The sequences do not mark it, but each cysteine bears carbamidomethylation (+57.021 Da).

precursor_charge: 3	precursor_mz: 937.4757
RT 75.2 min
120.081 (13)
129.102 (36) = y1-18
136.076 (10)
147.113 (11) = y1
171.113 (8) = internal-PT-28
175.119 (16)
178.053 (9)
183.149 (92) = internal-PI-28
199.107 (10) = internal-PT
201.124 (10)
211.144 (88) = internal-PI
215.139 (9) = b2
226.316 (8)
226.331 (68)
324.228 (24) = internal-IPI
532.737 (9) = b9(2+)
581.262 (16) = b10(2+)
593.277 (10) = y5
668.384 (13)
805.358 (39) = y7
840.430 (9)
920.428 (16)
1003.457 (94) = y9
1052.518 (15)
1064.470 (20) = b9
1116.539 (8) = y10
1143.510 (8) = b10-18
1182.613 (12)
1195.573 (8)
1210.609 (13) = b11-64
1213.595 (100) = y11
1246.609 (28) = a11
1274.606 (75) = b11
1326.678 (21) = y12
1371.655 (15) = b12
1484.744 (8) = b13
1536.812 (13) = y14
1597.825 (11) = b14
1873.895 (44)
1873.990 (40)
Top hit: LTQDSRM(+15.99)ESPIPILPLPTPDSETEK, probability 0.99
Modifications: oxidation on M7 | Elemental formula: C121H200N30O44S | Theoretical neutral mass: 2809.4055 Da | Error: -0.1 ppm | Matched intensity: 73% | Bond coverage: 12 of 24 | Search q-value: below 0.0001

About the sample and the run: Source species: Rattus norvegicus. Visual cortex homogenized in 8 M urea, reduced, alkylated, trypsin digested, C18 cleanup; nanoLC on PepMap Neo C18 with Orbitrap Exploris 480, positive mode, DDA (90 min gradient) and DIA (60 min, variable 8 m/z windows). Sample conditions: strain: Brown Norway; material: visual cortex. enzyme=trypsin. The mass spectrometer used for acquisition was Orbitrap Exploris 480.